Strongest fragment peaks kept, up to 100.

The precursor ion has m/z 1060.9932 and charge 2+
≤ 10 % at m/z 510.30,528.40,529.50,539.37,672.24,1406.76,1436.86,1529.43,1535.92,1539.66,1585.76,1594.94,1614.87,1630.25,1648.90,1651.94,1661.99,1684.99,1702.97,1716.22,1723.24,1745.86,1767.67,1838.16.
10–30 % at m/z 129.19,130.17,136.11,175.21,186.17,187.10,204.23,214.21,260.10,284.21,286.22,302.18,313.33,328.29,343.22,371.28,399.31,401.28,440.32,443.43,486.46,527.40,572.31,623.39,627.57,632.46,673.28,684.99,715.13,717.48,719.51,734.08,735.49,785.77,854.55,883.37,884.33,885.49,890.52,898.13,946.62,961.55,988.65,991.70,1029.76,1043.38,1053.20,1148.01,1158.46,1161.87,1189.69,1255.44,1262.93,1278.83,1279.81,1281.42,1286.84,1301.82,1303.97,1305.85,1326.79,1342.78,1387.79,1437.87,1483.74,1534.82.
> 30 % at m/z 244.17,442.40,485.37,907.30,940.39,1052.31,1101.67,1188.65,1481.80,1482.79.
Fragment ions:
260.10: y2 +IK
485.37: y4 +PQ
632.46: y5 +F
719.51: y6 +S
1029.76: y8 +M[Oxidation]Y
1286.84: y11 +EGA
1387.79: y12 +T
1534.82: y13 +F
1648.90: y14 +N
214.21: b2 +NV
313.33: b3 +V
129.19: y1-H2O
371.28: y3-NH3
717.48: b6-NH3
946.62: b8-H2O
186.17: a2
1052.31: p-H2O^2
136.11: Y immonium
486.46: y4 M+1
1535.92: y13 M+1
Call: NVVC[Carbamidomethyl]NFTEGAM[Oxidation]YSFPQIK - 99%
Modifications: carbamidomethylation on C4 and oxidation on M11 | Mass error: +0.5 ppm | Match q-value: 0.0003 | Measured neutral mass: 2119.972 Da | Residues the ladder does not order: N1-V2, E8-A10, M11-Y12, P15-Q16, I17-K18

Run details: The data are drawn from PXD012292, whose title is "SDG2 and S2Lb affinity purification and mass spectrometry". Sample: Arabidopsis thaliana. Sample details: material: seedlings; time: 10 days old. Cleaved with trypsin. Instrument = Orbitrap Fusion. Expect fragment mass errors of up to 0.5 m/z.